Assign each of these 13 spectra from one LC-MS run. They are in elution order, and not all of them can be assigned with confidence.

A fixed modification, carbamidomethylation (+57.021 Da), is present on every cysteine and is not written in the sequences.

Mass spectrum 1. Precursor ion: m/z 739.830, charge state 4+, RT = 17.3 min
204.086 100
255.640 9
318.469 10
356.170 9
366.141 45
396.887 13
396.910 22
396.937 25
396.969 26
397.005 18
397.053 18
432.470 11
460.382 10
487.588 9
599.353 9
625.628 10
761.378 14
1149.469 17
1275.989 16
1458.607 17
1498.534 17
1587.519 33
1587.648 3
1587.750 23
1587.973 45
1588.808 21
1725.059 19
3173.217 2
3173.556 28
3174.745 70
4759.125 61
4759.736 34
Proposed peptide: not identified

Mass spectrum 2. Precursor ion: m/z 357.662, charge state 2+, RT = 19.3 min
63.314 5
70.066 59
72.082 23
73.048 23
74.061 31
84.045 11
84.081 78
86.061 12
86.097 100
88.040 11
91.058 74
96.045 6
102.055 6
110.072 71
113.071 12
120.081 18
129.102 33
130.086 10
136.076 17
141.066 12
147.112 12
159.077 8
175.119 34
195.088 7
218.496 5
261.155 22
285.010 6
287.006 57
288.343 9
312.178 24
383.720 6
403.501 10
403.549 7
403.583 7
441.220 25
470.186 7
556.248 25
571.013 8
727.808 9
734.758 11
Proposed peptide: unidentified

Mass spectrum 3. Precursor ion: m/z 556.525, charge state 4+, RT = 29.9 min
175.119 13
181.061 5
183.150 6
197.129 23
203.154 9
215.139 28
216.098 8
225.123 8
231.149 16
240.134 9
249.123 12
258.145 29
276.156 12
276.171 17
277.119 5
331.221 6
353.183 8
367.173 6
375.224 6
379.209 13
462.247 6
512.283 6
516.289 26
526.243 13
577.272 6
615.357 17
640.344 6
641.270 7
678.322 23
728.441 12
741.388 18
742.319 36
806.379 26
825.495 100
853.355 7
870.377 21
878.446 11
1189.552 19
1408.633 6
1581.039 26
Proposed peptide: not identified
Some peaks fit a peptide that may have been co-isolated: EIQTDM[+15.9949]GFR (2+, m/z 556.76): y1 175.119, y3 379.209, y4 526.243, y5 641.270, y6 742.319, y7 870.377

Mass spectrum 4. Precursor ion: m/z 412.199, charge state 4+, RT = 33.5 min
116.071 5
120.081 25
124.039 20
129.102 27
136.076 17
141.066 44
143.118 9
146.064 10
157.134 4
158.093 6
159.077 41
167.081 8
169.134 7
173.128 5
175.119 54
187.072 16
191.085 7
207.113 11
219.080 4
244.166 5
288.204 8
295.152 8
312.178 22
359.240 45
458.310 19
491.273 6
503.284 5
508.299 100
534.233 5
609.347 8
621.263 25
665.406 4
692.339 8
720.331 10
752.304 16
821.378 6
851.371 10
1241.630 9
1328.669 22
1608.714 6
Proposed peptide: unknown

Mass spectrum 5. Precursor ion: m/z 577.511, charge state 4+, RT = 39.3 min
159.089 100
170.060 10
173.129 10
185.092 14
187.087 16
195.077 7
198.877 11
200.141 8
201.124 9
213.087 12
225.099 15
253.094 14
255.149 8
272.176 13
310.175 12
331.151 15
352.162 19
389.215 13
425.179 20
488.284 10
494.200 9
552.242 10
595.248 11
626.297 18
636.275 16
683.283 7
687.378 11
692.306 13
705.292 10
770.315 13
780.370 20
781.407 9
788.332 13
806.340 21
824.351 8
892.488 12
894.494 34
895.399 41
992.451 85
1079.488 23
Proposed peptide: no peptide assigned

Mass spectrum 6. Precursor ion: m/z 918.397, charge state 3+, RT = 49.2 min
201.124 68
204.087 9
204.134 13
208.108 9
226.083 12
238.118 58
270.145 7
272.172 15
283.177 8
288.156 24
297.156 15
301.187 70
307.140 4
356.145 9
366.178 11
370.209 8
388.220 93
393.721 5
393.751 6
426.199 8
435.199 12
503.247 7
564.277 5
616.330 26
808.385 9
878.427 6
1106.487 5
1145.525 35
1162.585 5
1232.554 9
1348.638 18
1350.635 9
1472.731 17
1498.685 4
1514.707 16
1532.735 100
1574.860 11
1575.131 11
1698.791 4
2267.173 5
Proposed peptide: no reliable match

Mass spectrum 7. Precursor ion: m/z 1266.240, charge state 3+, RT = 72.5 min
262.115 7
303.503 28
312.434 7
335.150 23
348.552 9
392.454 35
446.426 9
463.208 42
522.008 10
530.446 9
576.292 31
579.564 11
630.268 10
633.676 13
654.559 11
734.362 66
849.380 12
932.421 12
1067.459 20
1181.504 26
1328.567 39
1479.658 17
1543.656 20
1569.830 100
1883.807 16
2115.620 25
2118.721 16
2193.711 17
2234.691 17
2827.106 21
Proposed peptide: none found

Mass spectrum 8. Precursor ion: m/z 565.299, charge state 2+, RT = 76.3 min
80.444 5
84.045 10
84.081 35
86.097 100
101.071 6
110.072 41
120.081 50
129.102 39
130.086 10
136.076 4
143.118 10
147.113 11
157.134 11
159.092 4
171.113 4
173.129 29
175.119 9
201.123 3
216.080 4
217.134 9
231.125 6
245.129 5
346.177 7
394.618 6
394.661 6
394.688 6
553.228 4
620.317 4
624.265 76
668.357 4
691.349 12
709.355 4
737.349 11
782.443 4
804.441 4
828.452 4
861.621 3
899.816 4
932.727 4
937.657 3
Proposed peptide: no confident match

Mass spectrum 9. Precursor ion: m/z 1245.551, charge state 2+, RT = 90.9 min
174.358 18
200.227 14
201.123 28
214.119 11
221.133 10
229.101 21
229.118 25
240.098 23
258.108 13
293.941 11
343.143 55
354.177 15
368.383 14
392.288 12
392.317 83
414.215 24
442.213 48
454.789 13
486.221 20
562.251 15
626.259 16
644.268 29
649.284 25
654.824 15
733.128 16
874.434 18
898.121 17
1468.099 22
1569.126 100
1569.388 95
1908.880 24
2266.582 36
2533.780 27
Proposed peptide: DIEQYYSTQIDEMPMNVSDLV
Conf.: 60%
Peak assignments:
201.123  a2
649.284  b5
229.118  b2
486.221  b4
874.434  y8

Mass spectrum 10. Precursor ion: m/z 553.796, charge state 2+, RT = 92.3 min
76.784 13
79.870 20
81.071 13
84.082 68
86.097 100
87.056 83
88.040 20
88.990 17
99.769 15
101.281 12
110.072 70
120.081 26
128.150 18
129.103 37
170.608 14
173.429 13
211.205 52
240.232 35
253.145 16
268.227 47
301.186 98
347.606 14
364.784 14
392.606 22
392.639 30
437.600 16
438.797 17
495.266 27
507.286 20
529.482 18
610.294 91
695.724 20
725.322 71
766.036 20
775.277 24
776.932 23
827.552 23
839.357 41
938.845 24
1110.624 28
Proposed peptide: none found

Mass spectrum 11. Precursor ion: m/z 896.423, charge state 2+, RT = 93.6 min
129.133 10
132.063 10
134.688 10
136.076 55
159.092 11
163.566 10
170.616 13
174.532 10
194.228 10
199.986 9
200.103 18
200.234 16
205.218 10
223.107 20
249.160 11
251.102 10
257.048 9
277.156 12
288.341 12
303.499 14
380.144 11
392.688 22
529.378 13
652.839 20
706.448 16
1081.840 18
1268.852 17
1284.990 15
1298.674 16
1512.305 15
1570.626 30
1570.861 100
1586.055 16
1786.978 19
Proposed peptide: unassigned

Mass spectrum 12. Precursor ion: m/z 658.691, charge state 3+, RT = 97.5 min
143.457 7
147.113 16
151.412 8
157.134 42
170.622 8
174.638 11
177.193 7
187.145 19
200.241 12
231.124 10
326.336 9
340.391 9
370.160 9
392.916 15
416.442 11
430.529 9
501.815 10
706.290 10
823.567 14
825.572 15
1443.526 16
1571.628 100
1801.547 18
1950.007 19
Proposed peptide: no confident match

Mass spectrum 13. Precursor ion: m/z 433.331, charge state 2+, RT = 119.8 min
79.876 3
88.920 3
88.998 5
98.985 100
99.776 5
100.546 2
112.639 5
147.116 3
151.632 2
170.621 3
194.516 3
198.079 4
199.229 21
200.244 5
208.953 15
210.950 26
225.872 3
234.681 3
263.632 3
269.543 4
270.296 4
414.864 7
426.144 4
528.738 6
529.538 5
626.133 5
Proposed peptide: no peptide assigned

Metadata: The biological source of the sample is Schistosoma mansoni. The study maps the proteins of the esophagus and gut of adult Schistosoma mansoni to find vaccine candidates targeted by protective immunity. Dissected esophageal fragments and male heads were compared by shotgun proteomics with the posterior third of the male body, used as a reference proteome for relative quantification. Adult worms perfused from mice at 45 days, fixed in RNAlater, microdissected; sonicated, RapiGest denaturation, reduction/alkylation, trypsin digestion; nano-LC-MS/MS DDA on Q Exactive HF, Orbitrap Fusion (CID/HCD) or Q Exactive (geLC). The sample: material: esophageal fragment; time: adult, 45 days after mouse infection. The protease here was trypsin.